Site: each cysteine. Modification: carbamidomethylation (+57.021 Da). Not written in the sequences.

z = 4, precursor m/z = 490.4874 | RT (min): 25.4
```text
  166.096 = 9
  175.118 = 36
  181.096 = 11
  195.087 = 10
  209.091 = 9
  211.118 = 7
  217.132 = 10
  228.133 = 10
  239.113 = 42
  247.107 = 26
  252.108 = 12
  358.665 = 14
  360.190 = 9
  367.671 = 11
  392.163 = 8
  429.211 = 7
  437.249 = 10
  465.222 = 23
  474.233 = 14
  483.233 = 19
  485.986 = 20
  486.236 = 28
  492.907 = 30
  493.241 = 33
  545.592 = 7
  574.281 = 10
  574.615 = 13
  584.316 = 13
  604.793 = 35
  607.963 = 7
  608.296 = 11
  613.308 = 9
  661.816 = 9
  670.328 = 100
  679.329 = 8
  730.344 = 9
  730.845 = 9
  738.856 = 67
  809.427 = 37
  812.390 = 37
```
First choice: HTPFHNN[Ammonia-loss]YRPQFYVR
P(correct): 70%
Alternative assignments: something else (prob. 30%)
Precursor neutral mass: 1957.920 Da
Interpreted peaks:
```text
  166.096 = 9 (?)
  175.118 = 36 (y1)
  181.096 = 11 (?)
  195.087 = 10 (?)
  209.091 = 9 (?)
  211.118 = 7 (a2)
  217.132 = 10 (?)
  228.133 = 10 (?)
  239.113 = 42 (b2)
  247.107 = 26 (?)
  252.108 = 12 (int(HN))
  358.665 = 14 (b6-H2O(2+))
  360.190 = 9 (?)
  367.671 = 11 (b6(2+))
  392.163 = 8 (?)
  429.211 = 7 (?)
  437.249 = 10 (y3)
  465.222 = 23 (b4-H2O)
  474.233 = 14 (?)
  483.233 = 19 (b4)
  485.986 = 20 (p-H2O(4+))
  486.236 = 28 (p-NH3(4+))
  492.907 = 30 (y11(3+))
  493.241 = 33 (y11(3+) iso1)
  545.592 = 7 (?)
  574.281 = 10 (y13(3+))
  574.615 = 13 (y13(3+) iso1)
  584.316 = 13 (y4)
  604.793 = 35 (y9-NH3(2+))
  607.963 = 7 (y14(3+))
  608.296 = 11 (y14(3+) iso1)
  613.308 = 9 (y9(2+))
  661.816 = 9 (y10-NH3(2+))
  670.328 = 100 (y10(2+))
  679.329 = 8 (?)
  730.344 = 9 (y11-NH3(2+))
  730.845 = 9 (y11-NH3(2+) iso1)
  738.856 = 67 (y11(2+))
  809.427 = 37 (y6)
  812.390 = 37 (y12(2+))
```

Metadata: Source species: Flavobacterium johnsoniae UW101. Conditions of this sample: strain: UW101; material: soluble fraction; extract: SDS-PAGE gel bands, trypsin digest. The digesting enzyme was trypsin. Spectra were acquired on Orbitrap Fusion Lumos.